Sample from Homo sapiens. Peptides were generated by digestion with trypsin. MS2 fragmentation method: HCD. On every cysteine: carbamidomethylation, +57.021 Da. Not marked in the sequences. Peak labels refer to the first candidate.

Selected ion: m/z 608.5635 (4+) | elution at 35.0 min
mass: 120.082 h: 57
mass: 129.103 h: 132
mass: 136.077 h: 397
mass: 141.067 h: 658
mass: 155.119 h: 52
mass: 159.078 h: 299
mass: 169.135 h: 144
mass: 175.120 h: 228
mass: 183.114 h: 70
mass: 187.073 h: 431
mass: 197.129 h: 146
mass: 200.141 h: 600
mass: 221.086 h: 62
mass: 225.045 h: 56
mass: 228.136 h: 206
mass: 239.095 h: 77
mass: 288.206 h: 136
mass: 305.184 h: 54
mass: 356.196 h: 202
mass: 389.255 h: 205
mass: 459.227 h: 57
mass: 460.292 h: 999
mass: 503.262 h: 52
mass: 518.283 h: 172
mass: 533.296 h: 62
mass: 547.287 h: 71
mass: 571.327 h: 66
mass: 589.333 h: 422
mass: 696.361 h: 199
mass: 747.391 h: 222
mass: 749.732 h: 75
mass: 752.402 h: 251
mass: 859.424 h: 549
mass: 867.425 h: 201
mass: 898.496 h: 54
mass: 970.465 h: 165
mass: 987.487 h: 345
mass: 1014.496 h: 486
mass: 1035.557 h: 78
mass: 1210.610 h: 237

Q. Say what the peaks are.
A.
175.120: y(1)
288.206: y(2)
389.255: y(3)
460.292: y(4)
589.333: y(5)
752.402: y(6)
867.425: y(7)
1014.496: y(8)
1210.610: y(10)
187.073: b(2)
747.391: b(7)
571.327: y(5)-H2O
159.078: a(2)
169.135: internal PV-CO
197.129: internal PV
459.227: internal PVFD
120.082: imm F
136.077: imm Y

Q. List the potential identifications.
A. ADPPKTHVTHHPVFDYEATLR (0.99)

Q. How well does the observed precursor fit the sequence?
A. A theoretical m/z of 608.5593 puts the error at +6.9 ppm.

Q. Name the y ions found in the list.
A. y1, y2, y3, y4, y5, y6, y7, y8 and y10.

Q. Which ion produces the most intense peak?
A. m/z 460.292, ion y(4), the last 4 residues (ATLR), charge 1+.

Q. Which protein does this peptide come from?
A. HLA class I histocompatibility antigen, alpha chain G (HLA-G, P17693), residues 206 to 226.